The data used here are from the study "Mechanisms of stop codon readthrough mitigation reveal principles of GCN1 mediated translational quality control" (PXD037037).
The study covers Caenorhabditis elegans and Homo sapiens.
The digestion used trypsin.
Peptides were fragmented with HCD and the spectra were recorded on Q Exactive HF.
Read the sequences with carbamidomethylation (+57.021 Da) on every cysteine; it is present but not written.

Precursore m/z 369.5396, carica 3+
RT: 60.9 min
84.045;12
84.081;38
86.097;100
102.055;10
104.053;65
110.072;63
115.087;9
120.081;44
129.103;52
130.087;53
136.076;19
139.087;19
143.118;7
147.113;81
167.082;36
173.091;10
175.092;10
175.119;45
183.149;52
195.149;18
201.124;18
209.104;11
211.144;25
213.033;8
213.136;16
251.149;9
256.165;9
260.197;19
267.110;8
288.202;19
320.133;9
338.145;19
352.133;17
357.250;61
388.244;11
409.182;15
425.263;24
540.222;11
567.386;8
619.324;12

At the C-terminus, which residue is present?
K, lysine.

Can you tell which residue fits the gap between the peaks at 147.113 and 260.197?
The step is 113.084; leucine or isoleucine (L/I) has residue mass 113.084 and matches it.

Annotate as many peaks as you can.
  84.045 Imm-E-H2O
  84.081 Imm-K-NH3
  86.097 Imm-L/I
  102.055 Imm-E
  104.053 Imm-M
  110.072 Imm-H
  129.103 y1-H2O
  130.087 y1-NH3
  147.113 y1
  175.092 a2
  183.149 internal PI-CO
  209.104 internal HA
  211.144 internal PI
  260.197 y2
  267.110 internal EH
  320.133 internal AEH-H2O
  338.145 internal AEH
  357.250 y3
  388.244 y7(2+)
  409.182 internal AEHA
  540.222 b5
  567.386 y5

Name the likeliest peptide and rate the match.
  MAEHAPIPIK: high

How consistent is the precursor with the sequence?
The error is +1.4 ppm relative to the theoretical m/z of 369.5391.

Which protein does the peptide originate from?
U5 small nuclear ribonucleoprotein 200 kDa helicase (snrp-200, Q9U2G0, Caenorhabditis elegans), residues 1033 to 1042.

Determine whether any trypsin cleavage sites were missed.
It has none.

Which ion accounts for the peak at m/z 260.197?
m/z 260.197 is y2: the last 2 residues (IK), charge 1+.